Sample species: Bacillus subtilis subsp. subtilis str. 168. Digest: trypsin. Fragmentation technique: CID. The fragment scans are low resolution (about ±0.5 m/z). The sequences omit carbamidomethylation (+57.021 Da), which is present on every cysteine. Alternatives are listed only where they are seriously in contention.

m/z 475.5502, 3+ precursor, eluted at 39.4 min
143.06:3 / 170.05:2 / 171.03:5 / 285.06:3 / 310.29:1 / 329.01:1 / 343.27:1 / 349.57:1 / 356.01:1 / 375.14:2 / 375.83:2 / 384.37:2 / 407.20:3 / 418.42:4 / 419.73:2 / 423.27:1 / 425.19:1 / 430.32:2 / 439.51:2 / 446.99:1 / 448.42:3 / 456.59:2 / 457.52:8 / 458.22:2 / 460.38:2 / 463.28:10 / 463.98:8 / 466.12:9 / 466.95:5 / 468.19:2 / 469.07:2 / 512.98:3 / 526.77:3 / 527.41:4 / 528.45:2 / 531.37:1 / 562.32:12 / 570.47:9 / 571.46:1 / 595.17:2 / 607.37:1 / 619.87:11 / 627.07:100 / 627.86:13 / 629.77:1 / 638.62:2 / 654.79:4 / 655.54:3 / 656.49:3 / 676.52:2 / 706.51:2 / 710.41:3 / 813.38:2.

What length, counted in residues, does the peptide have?
Number of residues: 12.

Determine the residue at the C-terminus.
It is lysine (K).

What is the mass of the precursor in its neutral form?
1423.629 Da, from (m/z − 1.00728) × 3.

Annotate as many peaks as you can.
[(466.12, "y4"), (710.41, "y6"), (526.77, "y9(2+)"), (562.32, "y10(2+)"), (619.87, "y11(2+)"), (813.38, "b7-NH3")]

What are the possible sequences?
1. WDAVDKDESTMK	0.99